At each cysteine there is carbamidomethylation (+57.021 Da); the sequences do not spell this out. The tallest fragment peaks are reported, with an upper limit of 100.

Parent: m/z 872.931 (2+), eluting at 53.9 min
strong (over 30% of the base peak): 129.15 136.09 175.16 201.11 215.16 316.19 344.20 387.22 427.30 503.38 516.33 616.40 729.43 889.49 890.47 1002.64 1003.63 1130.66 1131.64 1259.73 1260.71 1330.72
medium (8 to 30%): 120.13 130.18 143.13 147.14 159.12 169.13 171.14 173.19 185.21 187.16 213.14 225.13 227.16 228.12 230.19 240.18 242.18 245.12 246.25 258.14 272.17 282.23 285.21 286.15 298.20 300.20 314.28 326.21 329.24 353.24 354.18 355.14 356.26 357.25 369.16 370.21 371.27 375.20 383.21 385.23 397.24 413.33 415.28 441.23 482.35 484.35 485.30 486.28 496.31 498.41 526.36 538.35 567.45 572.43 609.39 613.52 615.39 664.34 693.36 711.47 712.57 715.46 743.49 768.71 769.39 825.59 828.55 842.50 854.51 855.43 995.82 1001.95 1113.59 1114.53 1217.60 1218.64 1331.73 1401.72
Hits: {"VDEAAEQLCLLQEAR": 0.99}
Mods: only the fixed ones
Elemental formula: C72H121N21O27S
Calculated mass: 1743.8461 Da
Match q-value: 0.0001
Stretches of unproven order: V1-D2
Assigned peaks: 889.49 y7, 1002.64 y8, 1130.66 y9, 1259.73 y10, 316.19 a3, 215.16 b2, 503.38 y4, 616.40 y5, 175.16 y1, 387.22 a4, 1260.71 y10+i, 729.43 y6, 890.47 y7+i, 1330.72 y11, 1003.63 y8+i, 344.20 b3, 1131.64 y9+i, 246.25 y2, 486.28 b5, 1331.73 y11+i, 375.20 y3, 415.28 b4, 615.39 b6, 187.16 a2, 1113.59 y9-17, 743.49 b7, 711.47 y6-18, 397.24 b4-18, 1401.72 y12, 326.21 b3-18

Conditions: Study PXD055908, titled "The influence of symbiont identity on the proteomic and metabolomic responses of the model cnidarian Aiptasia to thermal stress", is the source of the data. The biological material was derived from Exaiptasia diaphana. Experimental condition: material: host tissue fraction (symbionts removed). Enzymatic digestion was performed using trypsin. Fragment spectra were generated by HCD and measured on Orbitrap Fusion Lumos. Fragment masses are of low resolution, good to about 0.5 m/z.